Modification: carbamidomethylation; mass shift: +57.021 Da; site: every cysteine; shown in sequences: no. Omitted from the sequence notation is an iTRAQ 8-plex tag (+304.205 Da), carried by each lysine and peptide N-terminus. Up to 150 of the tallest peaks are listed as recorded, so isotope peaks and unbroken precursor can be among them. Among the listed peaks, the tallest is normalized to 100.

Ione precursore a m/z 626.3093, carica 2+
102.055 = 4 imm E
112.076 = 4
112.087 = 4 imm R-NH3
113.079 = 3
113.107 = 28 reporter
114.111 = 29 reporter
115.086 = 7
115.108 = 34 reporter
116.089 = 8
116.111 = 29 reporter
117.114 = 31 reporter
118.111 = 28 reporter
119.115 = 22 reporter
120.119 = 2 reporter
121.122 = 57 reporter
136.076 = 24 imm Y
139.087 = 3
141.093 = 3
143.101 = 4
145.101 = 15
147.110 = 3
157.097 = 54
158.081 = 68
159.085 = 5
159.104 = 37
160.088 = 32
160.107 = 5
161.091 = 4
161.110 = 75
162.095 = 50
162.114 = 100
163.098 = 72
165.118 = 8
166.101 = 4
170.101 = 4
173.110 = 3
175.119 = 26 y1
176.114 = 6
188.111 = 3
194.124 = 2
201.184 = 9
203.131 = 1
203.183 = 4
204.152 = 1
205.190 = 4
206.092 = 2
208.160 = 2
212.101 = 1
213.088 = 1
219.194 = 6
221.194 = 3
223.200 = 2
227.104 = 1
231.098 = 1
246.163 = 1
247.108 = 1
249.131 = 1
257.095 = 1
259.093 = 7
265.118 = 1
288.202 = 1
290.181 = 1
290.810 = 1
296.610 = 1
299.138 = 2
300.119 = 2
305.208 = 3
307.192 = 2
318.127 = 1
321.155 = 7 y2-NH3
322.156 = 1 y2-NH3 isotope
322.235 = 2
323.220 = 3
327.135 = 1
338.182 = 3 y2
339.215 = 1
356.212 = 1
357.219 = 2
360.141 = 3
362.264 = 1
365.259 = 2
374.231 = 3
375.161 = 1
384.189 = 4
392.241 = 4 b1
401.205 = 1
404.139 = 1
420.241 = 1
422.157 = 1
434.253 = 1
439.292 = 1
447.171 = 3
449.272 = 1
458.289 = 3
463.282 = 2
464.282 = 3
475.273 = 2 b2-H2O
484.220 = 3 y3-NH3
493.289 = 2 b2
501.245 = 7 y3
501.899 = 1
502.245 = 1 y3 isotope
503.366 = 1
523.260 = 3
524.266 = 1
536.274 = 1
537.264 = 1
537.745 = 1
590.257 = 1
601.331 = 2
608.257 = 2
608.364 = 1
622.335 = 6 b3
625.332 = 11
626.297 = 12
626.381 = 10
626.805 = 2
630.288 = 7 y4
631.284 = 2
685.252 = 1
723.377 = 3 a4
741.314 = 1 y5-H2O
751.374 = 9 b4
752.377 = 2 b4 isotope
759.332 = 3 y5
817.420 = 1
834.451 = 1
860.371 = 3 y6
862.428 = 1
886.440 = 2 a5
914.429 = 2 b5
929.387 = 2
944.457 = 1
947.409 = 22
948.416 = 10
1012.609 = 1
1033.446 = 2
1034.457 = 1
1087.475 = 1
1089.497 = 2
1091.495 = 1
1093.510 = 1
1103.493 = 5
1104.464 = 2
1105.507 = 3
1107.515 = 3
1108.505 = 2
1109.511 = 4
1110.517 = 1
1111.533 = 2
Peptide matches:
1. STEEYYR, 0.90
Chemical formula: C48[13C]7H82N13[15N]O19
Theoretical neutral mass: 1250.6086 Da
Bonds covered: 6 of 6
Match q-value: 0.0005
From protein: Uncharacterized protein (PHATRDRAFT_48198, B7G6B4)
Location: 140-146
Taxon: Phaeodactylum tricornutum

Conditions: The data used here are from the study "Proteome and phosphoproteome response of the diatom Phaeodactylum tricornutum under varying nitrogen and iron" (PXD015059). Sample origin: Phaeodactylum tricornutum. Sample conditions: material: cells. Digestion was done with trypsin. Instrument: LTQ Orbitrap Velos.